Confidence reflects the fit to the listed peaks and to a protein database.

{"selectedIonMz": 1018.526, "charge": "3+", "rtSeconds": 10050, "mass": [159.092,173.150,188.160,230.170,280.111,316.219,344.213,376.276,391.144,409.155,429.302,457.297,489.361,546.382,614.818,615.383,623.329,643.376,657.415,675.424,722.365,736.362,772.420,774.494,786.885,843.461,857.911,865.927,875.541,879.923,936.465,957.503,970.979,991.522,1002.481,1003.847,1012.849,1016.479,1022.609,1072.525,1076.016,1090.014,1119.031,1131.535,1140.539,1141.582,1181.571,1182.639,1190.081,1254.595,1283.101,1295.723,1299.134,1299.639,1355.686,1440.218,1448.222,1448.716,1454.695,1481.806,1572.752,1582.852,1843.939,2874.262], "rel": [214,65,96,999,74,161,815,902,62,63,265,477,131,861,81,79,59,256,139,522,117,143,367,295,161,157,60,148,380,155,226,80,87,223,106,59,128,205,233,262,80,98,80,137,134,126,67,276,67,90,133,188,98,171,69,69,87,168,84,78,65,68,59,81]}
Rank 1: [+229.1629]-NLWEANDRNETWLC[+57.0215]FTVEGIK[+229.1629] [confident]
Mods: a TMT 6/10/11-plex tag on the N-terminus, carbamidomethylation on C14 and a TMT 6/10/11-plex tag on K21
Bond coverage: 19 of 20
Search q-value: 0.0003
Source protein: DNA dC->dU-editing enzyme APOBEC-3C (APOBEC3C, Q9NRW3)
Organism: Homo sapiens
Precursor neutral mass: 3052.556 Da
Residues the ladder does not order: N9-E10
Marked peaks:
376.276: y1 +K[+229.1629]
489.361: y2 +I
546.382: y3 +G
675.424: y4 +E
774.494: y5 +V
875.541: y6 +T
1022.609: y7 +F
1182.639: y8 +C[+57.0215]
1295.723: y9 +L
1481.806: y10 +W
1582.852: y11 +T
991.522: y14++ +RNE
1141.582: y17++ +AND
1299.134: y19++ +WE
1355.686: y20++ +L
344.213: b1 +[+229.1629]-N
457.297: b2 +L
643.376: b3 +W
772.420: b4 +E
843.461: b5 +A
957.503: b6 +N
1072.525: b7 +D
614.818: b8++ +R
736.362: b10++ +NE
1572.752: b11 +T
786.885: b11++
879.923: b12++ +W
936.465: b13++ +L
1016.479: b14++ +C[+57.0215]
1090.014: b15++ +F
1140.539: b16++ +T
1190.081: b17++ +V
1254.595: b18++ +E
1283.101: b19++ +G
657.415: y4-H2O
1454.695: b10-NH3
1131.535: b16-H2O++
1181.571: b17-NH3++
316.219: a1
429.302: a2
615.383: a3
1012.849: parent-NH3+++
391.144: int. C[+57.0215]FT-H2O
409.155: int. C[+57.0215]FT
159.092: W immonium
230.170: intact tag
1299.639: y19++ iso1

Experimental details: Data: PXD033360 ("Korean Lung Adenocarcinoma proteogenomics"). Sample organism: Homo sapiens. Conditions of this sample: material: lung tissue; clinical group: never-smoker lung adenocarcinoma without EGFR or ALK alteration; extract: tryptic peptides, high-pH reversed-phase fraction, global proteome; fraction: 5. Cleaved with trypsin. MS2 spectra: HCD, acquired on Q Exactive.